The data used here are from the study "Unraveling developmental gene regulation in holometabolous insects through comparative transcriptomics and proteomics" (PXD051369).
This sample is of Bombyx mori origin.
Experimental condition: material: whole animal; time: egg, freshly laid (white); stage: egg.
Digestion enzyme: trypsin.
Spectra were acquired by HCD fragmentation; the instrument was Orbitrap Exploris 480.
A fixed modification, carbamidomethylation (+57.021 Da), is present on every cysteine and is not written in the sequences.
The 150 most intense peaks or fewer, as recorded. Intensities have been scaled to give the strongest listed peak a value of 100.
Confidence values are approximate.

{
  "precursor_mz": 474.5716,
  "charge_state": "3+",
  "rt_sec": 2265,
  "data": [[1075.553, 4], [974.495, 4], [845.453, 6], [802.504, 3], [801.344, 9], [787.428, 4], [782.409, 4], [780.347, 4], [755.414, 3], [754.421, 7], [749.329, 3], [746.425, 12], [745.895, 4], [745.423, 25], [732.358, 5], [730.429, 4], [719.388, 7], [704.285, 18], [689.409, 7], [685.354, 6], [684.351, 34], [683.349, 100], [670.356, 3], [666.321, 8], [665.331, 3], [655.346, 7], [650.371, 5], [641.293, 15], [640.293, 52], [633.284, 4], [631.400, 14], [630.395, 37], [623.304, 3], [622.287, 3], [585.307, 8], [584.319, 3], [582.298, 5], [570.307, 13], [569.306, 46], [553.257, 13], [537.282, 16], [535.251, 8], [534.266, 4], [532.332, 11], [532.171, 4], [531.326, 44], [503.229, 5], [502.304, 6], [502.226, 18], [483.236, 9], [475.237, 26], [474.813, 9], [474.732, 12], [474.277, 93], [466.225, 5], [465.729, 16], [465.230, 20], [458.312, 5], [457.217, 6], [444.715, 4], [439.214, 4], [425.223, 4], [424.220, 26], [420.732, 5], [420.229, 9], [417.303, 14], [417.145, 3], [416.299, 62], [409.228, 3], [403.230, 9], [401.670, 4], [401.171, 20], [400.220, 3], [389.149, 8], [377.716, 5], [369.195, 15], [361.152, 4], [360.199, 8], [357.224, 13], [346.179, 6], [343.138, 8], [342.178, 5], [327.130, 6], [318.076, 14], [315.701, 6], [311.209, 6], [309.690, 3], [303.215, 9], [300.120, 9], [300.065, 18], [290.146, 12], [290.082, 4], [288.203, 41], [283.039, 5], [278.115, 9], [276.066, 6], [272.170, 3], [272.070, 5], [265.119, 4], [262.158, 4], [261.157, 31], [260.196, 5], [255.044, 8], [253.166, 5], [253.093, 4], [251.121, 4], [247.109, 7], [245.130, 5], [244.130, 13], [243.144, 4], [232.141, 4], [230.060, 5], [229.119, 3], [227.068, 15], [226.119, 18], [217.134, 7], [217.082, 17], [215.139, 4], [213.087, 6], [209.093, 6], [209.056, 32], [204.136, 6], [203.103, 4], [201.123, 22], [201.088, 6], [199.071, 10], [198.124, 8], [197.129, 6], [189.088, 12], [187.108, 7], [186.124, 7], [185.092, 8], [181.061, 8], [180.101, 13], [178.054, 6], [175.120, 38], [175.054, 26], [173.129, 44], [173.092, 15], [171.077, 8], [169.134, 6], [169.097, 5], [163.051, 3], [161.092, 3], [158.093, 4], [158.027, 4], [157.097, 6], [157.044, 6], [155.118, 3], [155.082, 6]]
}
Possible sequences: {"SIRPDNVSEYNK": 0.99}
Modifications: none
Bond coverage: 8 of 11
Source protein: Histone deacetylase (A0A8R2ATV6)
Residues: 78-89
Organism: Bombyx mori
Neutral mass: 1420.693 Da
Order not fixed by the main ion series: S1-I2, P4-D5, N11-K12
Annotated peaks:
261.157	y2 +NK
424.220	y3 +Y
553.257	y4 +E
640.293	y5 +S
201.123	b2 +SI
357.224	b3 +R
569.306	b5 +PD
683.349	b6 +N
342.178	b6(2+)
782.409	b7 +V
243.144	y2-18
244.130	y2-17
535.251	y4-18
622.287	y5-18
665.331	b6-18
666.321	b6-17
173.129	a2
754.421	a7
327.130	int PDN
262.158	y2 13C
425.223	y3 13C
570.307	b5 13C
641.293	y5 13C
684.351	b6 13C
685.354	b6 13C2